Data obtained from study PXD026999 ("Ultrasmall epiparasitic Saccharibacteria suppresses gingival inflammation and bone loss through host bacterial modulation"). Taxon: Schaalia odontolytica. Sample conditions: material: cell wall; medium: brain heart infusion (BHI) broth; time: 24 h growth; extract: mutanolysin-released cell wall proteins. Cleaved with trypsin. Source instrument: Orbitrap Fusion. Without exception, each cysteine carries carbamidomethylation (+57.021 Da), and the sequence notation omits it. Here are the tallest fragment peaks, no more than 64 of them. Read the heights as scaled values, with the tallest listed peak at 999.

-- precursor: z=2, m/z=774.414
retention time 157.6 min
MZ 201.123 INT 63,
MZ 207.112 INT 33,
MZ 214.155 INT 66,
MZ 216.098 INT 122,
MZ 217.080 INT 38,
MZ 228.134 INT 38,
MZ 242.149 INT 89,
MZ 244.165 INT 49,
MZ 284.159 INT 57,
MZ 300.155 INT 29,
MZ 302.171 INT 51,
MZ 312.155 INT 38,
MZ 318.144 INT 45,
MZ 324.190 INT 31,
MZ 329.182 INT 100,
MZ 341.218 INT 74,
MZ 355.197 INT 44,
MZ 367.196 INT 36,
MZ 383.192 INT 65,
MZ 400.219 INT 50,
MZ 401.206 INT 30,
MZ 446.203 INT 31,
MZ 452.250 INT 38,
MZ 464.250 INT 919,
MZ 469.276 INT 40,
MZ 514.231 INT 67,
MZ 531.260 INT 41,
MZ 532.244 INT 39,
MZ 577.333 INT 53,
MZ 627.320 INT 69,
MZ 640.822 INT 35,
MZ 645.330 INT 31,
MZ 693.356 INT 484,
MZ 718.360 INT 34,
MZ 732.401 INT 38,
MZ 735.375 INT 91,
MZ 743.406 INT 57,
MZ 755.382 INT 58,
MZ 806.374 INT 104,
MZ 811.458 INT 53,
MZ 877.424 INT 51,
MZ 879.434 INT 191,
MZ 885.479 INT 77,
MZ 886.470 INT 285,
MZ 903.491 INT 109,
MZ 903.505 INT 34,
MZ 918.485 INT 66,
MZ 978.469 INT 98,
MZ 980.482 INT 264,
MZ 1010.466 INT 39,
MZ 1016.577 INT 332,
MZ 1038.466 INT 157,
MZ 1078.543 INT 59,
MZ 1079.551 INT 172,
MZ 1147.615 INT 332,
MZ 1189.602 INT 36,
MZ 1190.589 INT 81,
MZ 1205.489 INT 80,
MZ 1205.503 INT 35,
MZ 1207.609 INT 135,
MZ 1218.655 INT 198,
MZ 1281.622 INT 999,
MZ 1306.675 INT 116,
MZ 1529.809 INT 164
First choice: QLVQVTWPGYQTK
How sure: near certain
Modified residues: none | Theoretical neutral mass: 1546.8144 Da | Matched intensity: 26% | Cleavages seen: 6 of 12
Ion assignments:
693.36,y6
980.48,y8
879.43,y7
1079.55,y9
1207.61,y10
1306.68,y11
242.15,b2
1190.59,y10-NH3
341.22,b3
214.16,a2
318.14,int. PGY
469.28,b4
452.25,b4-NH3
1189.60,y10-H2O
446.20,int. PGYQ
324.19,b3-NH3
645.33,y11-NH3 2+
Probable co-eluting peptide: TNLAMLQPTIPGYK, charge 2, m/z 773.92; its peaks: b2 216.10, b3 329.18, y3 367.20, b4 400.22, y4 464.25, b5 531.26, y5 577.33, y8 903.49, y9 1016.58, y10 1147.62, y11 1218.66